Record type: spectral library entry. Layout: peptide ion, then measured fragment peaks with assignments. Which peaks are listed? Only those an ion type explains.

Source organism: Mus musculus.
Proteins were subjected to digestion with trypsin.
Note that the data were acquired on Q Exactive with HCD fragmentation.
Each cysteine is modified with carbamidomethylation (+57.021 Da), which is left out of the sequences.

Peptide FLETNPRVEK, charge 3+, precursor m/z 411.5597
86.10 → 25 (imm L/I)
87.06 → 3 (imm N)
102.06 → 5 (imm E)
120.08 → 100 (imm F)
129.10 → 9 (y1-H2O+)
130.09 → 9 (y1-NH3+)
147.11 → 12 (y1+)
203.10 → 2 (internal ET-CO)
213.09 → 4 (internal ET-H2O)
215.14 → 9 (internal LE-CO)
216.10 → 2 (internal TN)
231.10 → 2 (internal ET)
233.17 → 33 (a2+)
243.13 → 7 (internal LE)
258.15 → 2 (y2-H2O+)
261.16 → 6 (b2+)
276.16 → 1 (y2+)
314.69 → 3 (y5++)
371.71 → 4 (y6++)
413.23 → 1 (y7-H2O++)
422.24 → 9 (y7++)
477.75 → 23 (y8-H2O++)
482.27 → 2 (internal PRVE)
486.76 → 21 (y8++)
534.30 → 2 (y9-H2O++)
543.30 → 12 (y9++)
610.37 → 2 (y5-H2O+)
611.36 → 2 (y5-NH3+)
628.38 → 18 (y5+)
725.40 → 1 (y6-NH3+)
742.42 → 10 (y6+)
843.47 → 11 (y7+)
972.51 → 3 (y8+)
How sure: 99%

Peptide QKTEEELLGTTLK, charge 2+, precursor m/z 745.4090
129.10 → 32 (y1-H2O+)
130.09 → 7 (y1-NH3+)
147.11 → 12 (y1+)
215.14 → 2 (internal TL)
239.15 → 31 (b2-H2O+)
240.13 → 26 (b2-NH3+)
257.16 → 6 (b2+)
260.20 → 7 (y2+)
341.18 → 4 (b3-NH3+)
358.21 → 4 (b3+)
361.25 → 4 (y3+)
462.29 → 2 (y4+)
470.22 → 8 (b4-NH3+)
519.32 → 19 (y5+)
598.29 → 2 (b5-H2O+)
599.27 → 1 (b5-NH3+)
606.82 → 2 (b11-H2O++)
632.40 → 10 (y6+)
681.38 → 8 (y12++)
736.40 → 87 (parent-H2O++)
736.90 → 100 (parent-NH3++)
841.39 → 4 (b7-NH3+)
856.52 → 2 (y8-H2O+)
874.53 → 13 (y8+)
953.49 → 4 (b8-H2O+)
1003.57 → 14 (y9+)
1132.62 → 14 (y10+)
1212.60 → 2 (b11-H2O+)
1215.66 → 7 (y11-H2O+)
1233.66 → 38 (y11+)
1326.68 → 2 (b12-NH3+)
How sure: 99%

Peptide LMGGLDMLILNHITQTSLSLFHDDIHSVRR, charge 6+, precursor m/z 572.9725
245.13 → 9 (b2+)
252.11 → 8 (internal NH)
343.16 → 18 (internal GGLD)
360.16 → 6 (internal LDM)
365.19 → 20 (internal LNH)
378.86 → 9 (y9+++)
384.24 → 34 (y6++)
427.89 → 8 (y10+++)
428.22 → 8 (y10+++ iso1)
441.75 → 11 (y7++)
478.28 → 12 (internal ILNH)
494.59 → 15 (y12+++)
499.26 → 11 (y8++)
532.29 → 10 (y13+++)
559.29 → 7 (a6+)
561.30 → 9 (y14+++)
567.79 → 41 (y9++)
569.28 → 9 (b6-H2O+)
587.29 → 33 (b6+)
641.33 → 66 (y10++)
690.33 → 8 (a7+)
697.87 → 32 (y11++)
718.33 → 30 (b7+)
732.38 → 6 (y12-H2O++)
732.88 → 10 (y12-NH3++)
741.38 → 100 (y12++)
754.73 → 9 (y19+++)
767.47 → 13 (y6+)
797.93 → 34 (y13++)
830.44 → 8 (y21+++)
831.42 → 15 (b8+)
841.44 → 32 (y14++)
868.13 → 6 (y22+++)
882.49 → 9 (y7+)
891.97 → 30 (y15++)
947.49 → 7 (y16-NH3++)
956.00 → 7 (y16++)
997.52 → 6 (y8+)
1006.52 → 19 (y17++)
1063.06 → 7 (y18++)
How sure: 98%